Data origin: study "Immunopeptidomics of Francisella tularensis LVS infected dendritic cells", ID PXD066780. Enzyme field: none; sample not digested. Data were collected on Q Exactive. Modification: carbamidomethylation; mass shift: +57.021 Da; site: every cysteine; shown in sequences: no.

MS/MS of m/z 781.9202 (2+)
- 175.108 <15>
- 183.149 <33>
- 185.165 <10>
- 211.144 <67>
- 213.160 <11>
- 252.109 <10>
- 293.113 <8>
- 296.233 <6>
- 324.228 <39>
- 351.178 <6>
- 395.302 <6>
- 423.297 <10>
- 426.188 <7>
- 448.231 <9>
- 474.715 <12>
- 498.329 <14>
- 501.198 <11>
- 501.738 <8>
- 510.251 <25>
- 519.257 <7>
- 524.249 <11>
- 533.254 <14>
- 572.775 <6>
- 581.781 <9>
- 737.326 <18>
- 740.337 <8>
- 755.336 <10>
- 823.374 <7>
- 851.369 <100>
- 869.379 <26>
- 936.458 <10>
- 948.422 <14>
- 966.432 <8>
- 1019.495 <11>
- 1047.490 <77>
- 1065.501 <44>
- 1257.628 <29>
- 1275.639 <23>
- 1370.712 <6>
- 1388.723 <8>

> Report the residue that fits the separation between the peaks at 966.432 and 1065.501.
Taking the difference yields 99.069, in agreement with valine (V), residue mass 99.068.

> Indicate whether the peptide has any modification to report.
No.

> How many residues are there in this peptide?
The peptide is 14 residues long.

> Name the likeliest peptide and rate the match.
EPYEVHNPVPLIVG
Assignment confidence: fairly confident, 90%

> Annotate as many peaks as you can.
y2: 175.108
y5: 498.329
b6: 755.336
b7: 869.379
b8: 966.432
b9: 1065.501
b9²⁺: 533.254
b10²⁺: 581.781
b11: 1275.639
b12: 1388.723
b4-H2O: 501.198
b6-H2O: 737.326
b7-H2O: 851.369
b7-H2O²⁺: 426.188
b8-H2O: 948.422
b8-H2O²⁺: 474.715
b9-H2O: 1047.490
b9-H2O²⁺: 524.249
b10-H2O²⁺: 572.775
b11-H2O: 1257.628
b12-H2O: 1370.712
int(PL-CO): 183.149
int(IV-CO): 185.165
int(PL): 211.144
int(IV): 213.160
int(HN): 252.109
int(YE): 293.113
int(PLI): 324.228
int(VHN): 351.178
int(VPLI): 423.297
int(VHNP): 448.231
int(PYEVHN): 740.337